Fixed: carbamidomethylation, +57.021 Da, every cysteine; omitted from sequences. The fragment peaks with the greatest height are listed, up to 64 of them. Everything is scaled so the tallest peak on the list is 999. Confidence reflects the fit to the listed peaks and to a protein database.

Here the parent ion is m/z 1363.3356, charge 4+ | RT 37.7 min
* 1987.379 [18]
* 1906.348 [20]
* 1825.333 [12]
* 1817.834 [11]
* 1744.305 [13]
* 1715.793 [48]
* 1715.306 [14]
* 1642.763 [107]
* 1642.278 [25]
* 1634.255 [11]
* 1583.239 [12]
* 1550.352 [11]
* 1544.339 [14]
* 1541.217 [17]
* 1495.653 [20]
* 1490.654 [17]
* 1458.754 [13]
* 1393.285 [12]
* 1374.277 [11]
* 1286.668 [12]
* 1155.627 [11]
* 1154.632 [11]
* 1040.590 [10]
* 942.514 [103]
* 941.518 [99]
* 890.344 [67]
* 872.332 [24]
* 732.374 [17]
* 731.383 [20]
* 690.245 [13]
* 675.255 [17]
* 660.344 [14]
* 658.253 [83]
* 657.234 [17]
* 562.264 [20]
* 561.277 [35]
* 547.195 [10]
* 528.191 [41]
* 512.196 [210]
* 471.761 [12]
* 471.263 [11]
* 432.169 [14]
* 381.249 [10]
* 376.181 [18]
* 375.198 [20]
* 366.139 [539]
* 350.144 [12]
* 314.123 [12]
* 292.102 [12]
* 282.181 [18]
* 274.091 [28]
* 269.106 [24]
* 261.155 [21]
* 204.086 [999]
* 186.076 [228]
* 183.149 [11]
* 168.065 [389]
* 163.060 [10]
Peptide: unassigned
Measured neutral mass: 5449.313 Da

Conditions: The protease here was trypsin. Fragmentation = HCD.